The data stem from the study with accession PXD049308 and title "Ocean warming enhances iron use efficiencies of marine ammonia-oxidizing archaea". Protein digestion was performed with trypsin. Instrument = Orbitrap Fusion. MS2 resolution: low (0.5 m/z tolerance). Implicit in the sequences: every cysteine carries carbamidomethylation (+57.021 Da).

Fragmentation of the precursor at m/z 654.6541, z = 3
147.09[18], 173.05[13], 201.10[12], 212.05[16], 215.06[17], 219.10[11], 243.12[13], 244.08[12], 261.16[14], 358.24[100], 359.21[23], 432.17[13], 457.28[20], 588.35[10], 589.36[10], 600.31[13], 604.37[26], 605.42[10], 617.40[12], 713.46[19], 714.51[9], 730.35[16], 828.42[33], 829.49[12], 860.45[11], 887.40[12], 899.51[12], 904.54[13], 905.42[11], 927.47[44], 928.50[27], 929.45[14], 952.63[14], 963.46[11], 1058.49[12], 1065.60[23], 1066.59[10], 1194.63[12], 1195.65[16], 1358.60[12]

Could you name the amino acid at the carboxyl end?
It is lysine (K).

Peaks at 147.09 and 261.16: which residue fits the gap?
It works out to 114.07, which fits asparagine (N) (residue mass 114.04).

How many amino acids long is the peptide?
17 residues in total.

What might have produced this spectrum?
#1 ADYIHLDVMDGQFVPNK - very strong, 99%

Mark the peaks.
y1 147.09 | y2 261.16 | y3 358.24 | y4 457.28 | y5 604.37 | y8 904.54 | b5 600.31 | b6 713.46 | b7 828.42 | b8 927.47 | b9 1058.49 | b12 1358.60 | y2-18 243.12 | y8-17 887.40 | b16-18^2 or a8 899.51 | y3 isotope 359.21 | y5 isotope 605.42 | b6 isotope 714.51 | b7 isotope 829.49 | b8 isotope 928.50

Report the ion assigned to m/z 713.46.
It is b6 at m/z 713.46: the first 6 residues (ADYIHL), charge 1+.

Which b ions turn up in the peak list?
b5, b6, b7, b8, b9 and b12.